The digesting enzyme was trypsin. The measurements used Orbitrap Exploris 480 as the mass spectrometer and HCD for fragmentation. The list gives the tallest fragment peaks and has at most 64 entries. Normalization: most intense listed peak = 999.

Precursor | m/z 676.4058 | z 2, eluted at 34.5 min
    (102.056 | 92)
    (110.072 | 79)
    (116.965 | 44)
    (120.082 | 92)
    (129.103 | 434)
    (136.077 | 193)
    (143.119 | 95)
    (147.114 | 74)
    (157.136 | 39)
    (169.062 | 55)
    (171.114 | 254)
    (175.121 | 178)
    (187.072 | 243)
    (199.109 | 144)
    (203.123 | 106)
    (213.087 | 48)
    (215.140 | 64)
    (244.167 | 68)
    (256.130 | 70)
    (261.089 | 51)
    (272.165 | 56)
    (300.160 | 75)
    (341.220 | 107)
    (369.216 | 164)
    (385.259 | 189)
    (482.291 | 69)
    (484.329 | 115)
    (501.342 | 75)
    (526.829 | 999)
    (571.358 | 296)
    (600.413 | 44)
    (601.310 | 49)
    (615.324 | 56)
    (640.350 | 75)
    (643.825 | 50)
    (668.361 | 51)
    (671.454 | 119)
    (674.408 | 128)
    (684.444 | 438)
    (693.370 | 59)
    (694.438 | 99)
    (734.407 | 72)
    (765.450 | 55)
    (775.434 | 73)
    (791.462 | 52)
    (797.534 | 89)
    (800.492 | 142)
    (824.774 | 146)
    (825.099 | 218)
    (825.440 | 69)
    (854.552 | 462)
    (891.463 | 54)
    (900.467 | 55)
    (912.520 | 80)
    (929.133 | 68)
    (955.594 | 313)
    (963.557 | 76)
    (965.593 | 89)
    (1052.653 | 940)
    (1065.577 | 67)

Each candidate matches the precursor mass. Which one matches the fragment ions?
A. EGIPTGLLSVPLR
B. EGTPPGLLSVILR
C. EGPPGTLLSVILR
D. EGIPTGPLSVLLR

A; EGIPTGLLSVPLR. Matched b and y ions stand at 13 for A, 2 for B, 2 for C and 8 for D.

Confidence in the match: 99%
Interpreted peaks:
y1: 175.12
y3: 385.26
y4: 484.33
y5: 571.36
y6: 684.44
y7: 797.53
y8: 854.55
y9: 955.59
y10: 1052.65
y10^2: 526.83
b2: 187.07
b3: 300.16
b7: 668.36
b2-H2O: 169.06
a1: 102.06
a3: 272.17
internal GI-CO: 143.12
internal GI: 171.11
internal PT: 199.11
internal PTG: 256.13
internal GIPT: 369.22
Another precursor seems to contribute: KPLLGNAAEGNYEAVVALAK [z=3] - y1 147.11, y5 501.34, y6 600.41, y7 671.45, y8 800.49, y9 963.56, b11 1065.58